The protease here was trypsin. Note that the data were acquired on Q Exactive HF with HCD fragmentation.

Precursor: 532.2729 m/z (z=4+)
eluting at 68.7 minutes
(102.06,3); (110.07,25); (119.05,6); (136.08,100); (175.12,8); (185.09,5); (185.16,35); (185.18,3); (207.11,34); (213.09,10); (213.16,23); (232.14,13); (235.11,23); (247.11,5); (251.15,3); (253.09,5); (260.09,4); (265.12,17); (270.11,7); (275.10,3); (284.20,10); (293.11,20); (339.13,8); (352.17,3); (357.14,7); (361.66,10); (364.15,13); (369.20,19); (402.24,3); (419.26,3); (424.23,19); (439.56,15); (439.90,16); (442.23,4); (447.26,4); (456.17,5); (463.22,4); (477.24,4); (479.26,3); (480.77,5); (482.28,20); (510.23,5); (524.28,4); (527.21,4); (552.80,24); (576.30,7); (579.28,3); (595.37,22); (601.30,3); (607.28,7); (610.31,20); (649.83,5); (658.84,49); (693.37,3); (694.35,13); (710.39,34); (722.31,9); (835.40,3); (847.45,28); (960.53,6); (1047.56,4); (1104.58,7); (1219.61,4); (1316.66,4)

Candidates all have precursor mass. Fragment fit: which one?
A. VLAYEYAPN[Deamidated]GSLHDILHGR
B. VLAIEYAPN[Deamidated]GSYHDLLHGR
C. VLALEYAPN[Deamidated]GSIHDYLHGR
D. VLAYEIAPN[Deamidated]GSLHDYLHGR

Option A, VLAYEYAPN[Deamidated]GSLHDILHGR. How many b and y ions does each candidate match? 24 for A, 10 for B, 6 for C and 8 for D.

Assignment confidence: 99%
Interpreted peaks:
102.06  imm E
110.07  imm H
136.08  imm Y
175.12  y1+
185.09  internal-PN[Deamidated]-CO
185.16  a2+
207.11  internal-AY-CO
213.09  internal-PN[Deamidated]
213.16  b2+
232.14  y2+
235.11  internal-AY
251.15  internal-LH
253.09  internal-HD
260.09  internal-N[Deamidated]GS
265.12  internal-YE-CO
270.11  internal-PN[Deamidated]G
275.10  internal-YE-H2O
284.20  b3+
293.11  internal-YE
352.17  y3-NH3+
357.14  internal-PN[Deamidated]GS
364.15  internal-AYE
369.20  y3+
419.26  a4+
424.23  y7++
439.56  y12+++
439.90  y12+++ M+1
447.26  b4+
456.17  internal-YEY
479.26  internal-LHDI
480.77  y8++
482.28  y4+
524.28  y9++
527.21  internal-AYEY
552.80  y10++
576.30  b5+
595.37  y5+
601.30  y11-H2O++
607.28  internal-PN[Deamidated]GSLH
610.31  y11++
649.83  y12-H2O++
658.84  y12++
693.37  y6-NH3+
694.35  y13++
710.39  y6+
847.45  y7+
960.53  y8+
1047.56  y9+
1104.58  y10+
1219.61  y11+
1316.66  y12+